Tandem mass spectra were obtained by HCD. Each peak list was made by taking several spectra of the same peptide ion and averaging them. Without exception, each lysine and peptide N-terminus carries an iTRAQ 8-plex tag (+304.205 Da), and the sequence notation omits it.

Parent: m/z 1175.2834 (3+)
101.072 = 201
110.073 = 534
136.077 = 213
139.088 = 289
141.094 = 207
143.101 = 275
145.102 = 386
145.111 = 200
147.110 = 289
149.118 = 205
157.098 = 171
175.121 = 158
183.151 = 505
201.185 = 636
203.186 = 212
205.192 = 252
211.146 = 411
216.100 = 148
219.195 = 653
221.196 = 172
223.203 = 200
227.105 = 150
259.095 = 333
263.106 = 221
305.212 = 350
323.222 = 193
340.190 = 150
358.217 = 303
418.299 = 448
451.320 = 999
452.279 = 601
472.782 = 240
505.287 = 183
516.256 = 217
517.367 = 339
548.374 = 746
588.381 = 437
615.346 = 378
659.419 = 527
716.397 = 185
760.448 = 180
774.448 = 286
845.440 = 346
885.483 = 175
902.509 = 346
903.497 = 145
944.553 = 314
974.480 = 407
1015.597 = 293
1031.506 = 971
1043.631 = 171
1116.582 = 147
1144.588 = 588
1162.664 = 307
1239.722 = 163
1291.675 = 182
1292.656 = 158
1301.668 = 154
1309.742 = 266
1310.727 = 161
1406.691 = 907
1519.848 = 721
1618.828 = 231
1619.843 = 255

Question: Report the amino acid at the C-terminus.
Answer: That is lysine (K).

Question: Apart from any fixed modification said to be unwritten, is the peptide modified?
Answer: No, nothing to report.

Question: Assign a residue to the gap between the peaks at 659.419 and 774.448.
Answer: The gap comes to 115.029. The residue that fits is aspartate (D), residue mass 115.027.

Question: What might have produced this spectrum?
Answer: FYTEEGIFDLVGNNTPIFFIQDAHK
Confidence: 99%

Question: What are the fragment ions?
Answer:
ion	m/z
imm Q	101.072
imm H	110.073
imm Y	136.077
int. VG	157.098
int. PI-CO	183.151
int. PI	211.146
int. NT	216.100
int. EE	259.095
int. FD	263.106
whole tag	305.212
int. PIF	358.217
y1	451.320
b1	452.279
int. PIFF	505.287
y2	588.381
b2	615.346
y3	659.419
b3	716.397
y10++	760.448
y4	774.448
b4	845.440
y5-NH3	885.483
y5	902.509
y5 iso1	903.497
b5	974.480
y6	1015.597
b6	1031.506
a7	1116.582
b7	1144.588
y7	1162.664
b8	1291.675
y8	1309.742
y8 iso1	1310.727
b9	1406.691
y10	1519.848
b11	1618.828
b11 iso1	1619.843

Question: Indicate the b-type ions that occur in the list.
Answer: b1, b2, b3, b4, b5, b6, b7, b8, b9 and b11.

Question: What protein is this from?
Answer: Catalase HPII (katE, P21179), residues 189 to 213.

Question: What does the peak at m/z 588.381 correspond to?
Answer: m/z 588.381 is labelled y2, which refers to the last 2 residues (HK), charge 1+.